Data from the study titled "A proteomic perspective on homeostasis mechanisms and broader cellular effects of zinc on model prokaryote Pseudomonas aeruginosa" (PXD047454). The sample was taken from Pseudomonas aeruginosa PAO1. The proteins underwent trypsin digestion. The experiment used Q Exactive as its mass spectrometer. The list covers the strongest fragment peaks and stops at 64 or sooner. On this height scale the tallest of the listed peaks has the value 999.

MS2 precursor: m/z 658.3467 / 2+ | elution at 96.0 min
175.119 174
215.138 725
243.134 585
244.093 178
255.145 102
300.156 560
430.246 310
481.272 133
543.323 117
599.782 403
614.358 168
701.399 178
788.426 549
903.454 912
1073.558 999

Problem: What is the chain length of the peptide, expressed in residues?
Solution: 13 residues long.

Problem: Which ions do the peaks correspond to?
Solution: y(11) (1073.558) | y(9) (903.454) | a(2) (215.138) | b(2) (243.134) | b(3) (300.156) | y(8) (788.426) | y(7) (701.399) | y(1) (175.119) | y(6) (614.358) | y(5) (543.323) | y(2)-NH3 (255.145)

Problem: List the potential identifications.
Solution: LEGLDSSALASPR
Match probability: 99%

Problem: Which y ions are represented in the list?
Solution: y1, y5, y6, y7, y8, y9 and y11.

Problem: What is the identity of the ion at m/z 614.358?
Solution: The identity of the m/z 614.358 peak is y(6): the last 6 residues (ALASPR), charge 1+.

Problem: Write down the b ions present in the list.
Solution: b2 and b3.